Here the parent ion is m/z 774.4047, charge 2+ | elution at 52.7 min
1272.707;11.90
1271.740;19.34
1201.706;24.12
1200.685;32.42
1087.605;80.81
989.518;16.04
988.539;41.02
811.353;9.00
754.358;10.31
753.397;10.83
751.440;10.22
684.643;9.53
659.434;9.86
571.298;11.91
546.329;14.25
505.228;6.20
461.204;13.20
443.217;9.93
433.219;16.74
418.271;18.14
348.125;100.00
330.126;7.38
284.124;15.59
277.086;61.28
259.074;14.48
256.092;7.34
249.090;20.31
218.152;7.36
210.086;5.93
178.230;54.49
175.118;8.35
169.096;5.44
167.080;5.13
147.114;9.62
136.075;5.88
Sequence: M(ox)EAIVDDVLQTVAK (99%)
Mods: oxidation on M1
Formula: C66H114N16O24S
Theoretical neutral mass: 1546.7913 Da
Mass error: +2.3 ppm
Explained intensity: 65%
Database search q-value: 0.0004
Source protein: Uncharacterized protein (I4F81_005478, A0ACC3BZK3)
Neutral mass: 1546.795 Da
Order taken from the database: M1-E2, D6-L9, T11-V12
Assignments:
| m/z | ion |
|---|---|
| 147.114 | y1 |
| 218.152 | y2 |
| 249.090 | a2 |
| 259.074 | b2-H2O |
| 277.086 | b2 |
| 284.124 | b3-CH4SO |
| 348.125 | b3 |
| 418.271 | y4 |
| 443.217 | int. IVDD |
| 461.204 | b4 |
| 546.329 | y5 |
| 988.539 | y9 |
| 1087.605 | y10 |
| 1200.685 | y11 |
| 1271.740 | y12 |

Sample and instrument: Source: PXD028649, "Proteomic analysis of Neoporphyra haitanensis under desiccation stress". In terms of species, the sample is from Pyropia haitanensis. The study asks how the intertidal red alga Neoporphyra haitanensis responds at the protein level to desiccation and rehydration cycling. Thalli were air-dried to set relative water contents and then rehydrated. These runs compare fully hydrated thalli with thalli dried to 5% relative water content, using label-free proteomics. The sample: material: thalli; treatment: hydrated (control). Digestion enzyme: trypsin. For these measurements the instrument was Orbitrap Fusion Lumos and fragmentation was done by HCD.